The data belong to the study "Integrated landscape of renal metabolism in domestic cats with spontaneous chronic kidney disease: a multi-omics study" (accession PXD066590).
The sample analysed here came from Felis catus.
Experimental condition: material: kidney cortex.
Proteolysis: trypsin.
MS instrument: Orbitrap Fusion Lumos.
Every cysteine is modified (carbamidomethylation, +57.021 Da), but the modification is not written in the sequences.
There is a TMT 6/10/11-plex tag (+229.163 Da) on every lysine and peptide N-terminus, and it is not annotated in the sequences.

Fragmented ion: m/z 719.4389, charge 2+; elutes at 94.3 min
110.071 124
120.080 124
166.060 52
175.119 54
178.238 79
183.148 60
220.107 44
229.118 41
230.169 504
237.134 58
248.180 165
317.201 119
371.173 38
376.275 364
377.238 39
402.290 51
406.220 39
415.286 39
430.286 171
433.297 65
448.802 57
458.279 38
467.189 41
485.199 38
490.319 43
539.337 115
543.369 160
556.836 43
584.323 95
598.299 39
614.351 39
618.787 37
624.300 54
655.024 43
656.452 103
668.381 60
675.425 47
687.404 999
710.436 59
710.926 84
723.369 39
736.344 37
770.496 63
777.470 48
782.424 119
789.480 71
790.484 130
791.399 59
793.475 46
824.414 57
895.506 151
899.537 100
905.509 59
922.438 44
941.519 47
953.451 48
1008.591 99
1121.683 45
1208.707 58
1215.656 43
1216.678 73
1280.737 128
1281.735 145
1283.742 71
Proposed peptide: SIILNEYK
Confidence: high
Runners-up: n/a
PTMs: only the fixed ones | Matched intensity: 38% | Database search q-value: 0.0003 | From protein: polyribonucleotide nucleotidyltransferase (PNPT1, A0ABI7VQZ0) | Protein positions: 334-341 | Taxon: Felis catus | Observed mass: 1436.863 Da | Residues the ladder does not order: none
Peak annotations: whole tag = 230.17 | b1 = 317.20 | y1 = 376.28 | a2 = 402.29 | b2 = 430.29 | y2 = 539.34 | b3 = 543.37 | b4 = 656.45 | y3 = 668.38 | p-H2O(2+) = 710.44 | p-NH3(2+) = 710.93 | b5 = 770.50 | y4 = 782.42 | y5 = 895.51 | b6 = 899.54 | y6 = 1008.59 | y7 = 1121.68